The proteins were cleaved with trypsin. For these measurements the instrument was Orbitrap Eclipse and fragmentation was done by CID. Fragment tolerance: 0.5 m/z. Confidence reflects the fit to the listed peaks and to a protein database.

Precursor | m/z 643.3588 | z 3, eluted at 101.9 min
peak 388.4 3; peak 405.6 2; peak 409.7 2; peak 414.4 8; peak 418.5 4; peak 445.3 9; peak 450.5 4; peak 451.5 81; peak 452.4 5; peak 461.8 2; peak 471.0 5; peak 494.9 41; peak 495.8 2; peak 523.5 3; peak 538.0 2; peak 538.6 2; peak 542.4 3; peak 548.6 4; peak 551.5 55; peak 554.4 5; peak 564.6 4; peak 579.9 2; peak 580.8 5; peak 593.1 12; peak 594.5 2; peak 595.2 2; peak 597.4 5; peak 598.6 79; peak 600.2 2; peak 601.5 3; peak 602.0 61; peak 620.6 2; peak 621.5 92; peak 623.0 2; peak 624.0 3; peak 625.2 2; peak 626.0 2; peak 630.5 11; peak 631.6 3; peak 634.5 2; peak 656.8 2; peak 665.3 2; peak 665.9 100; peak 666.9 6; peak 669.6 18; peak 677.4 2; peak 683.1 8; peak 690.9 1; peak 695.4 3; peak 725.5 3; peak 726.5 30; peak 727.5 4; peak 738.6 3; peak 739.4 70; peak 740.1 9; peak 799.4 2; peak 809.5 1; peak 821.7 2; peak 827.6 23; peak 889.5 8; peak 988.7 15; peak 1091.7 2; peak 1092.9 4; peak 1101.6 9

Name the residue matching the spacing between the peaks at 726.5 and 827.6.
With a residue mass of 101.0, threonine (T) matches the gap of 101.1.

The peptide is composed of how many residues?
It contains 13 residues.

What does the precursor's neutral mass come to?
In daltons, 1927.055, from (m/z − 1.00728) × 3.

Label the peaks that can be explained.
y1 451.5, y2 598.6, y3 669.6, y4 726.5, y5 827.6, y5^2+ 414.4, y6^2+ 471.0, b3 548.6, b6 889.5, b6^2+ 445.3, b7 988.7, b7^2+ 494.9, b8 1101.6, b8^2+ 551.5, b9^2+ 602.0, b10^2+ 630.5, b11^2+ 665.9, b12^2+ 739.4, b8-H2O^2+ 542.4, b9-H2O^2+ 593.1, b10-H2O^2+ 621.5, y1 iso1 452.4, y4 iso1 727.5

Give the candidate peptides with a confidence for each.
(tmtpro)-GADPEDVITGAFK(tmtpro)
ID confidence: confident, 99%
Lower-ranked matches: none close

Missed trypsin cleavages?
No missed cleavages.

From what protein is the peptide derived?
Myosin regulatory light chain 11 (Myl11, P97457), residues 93 to 105 (not unique: other genes encoding it, 1).